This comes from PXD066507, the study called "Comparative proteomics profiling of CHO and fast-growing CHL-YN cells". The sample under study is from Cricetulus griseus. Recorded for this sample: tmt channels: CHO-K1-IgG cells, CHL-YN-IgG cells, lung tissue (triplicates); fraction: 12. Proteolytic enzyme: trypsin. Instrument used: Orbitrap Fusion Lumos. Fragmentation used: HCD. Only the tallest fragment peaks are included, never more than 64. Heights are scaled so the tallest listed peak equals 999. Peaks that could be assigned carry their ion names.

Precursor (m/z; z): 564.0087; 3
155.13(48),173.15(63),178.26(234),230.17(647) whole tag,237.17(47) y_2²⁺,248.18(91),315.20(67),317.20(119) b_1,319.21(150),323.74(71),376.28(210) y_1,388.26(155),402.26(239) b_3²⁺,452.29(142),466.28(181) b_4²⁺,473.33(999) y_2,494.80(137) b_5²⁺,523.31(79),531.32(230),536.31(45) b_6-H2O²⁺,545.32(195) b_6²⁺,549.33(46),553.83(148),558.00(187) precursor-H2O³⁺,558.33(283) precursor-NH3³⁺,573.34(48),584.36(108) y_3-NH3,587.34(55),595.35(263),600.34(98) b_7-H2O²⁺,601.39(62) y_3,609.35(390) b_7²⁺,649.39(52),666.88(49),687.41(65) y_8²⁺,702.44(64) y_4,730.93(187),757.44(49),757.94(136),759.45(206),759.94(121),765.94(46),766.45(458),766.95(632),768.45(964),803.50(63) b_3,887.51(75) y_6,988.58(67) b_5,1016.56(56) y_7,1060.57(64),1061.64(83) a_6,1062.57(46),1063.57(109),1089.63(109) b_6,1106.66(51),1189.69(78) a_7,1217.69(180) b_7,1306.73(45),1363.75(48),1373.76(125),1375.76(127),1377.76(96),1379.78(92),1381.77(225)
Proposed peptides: {"(tmt)-SK(tmt)EQGTQPK(tmt)": "near certain"}
Formula: C65[13C]12H131N16[15N]3O22; Monoisotopic mass: 1689.0030 Da; Precursor error: +0.8 ppm; Matched intensity: 45%; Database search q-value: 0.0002; From protein: Anamorsin (Ciapin1, G3HIL4); Position in protein: 260-268; Measured neutral mass: 1689.004 Da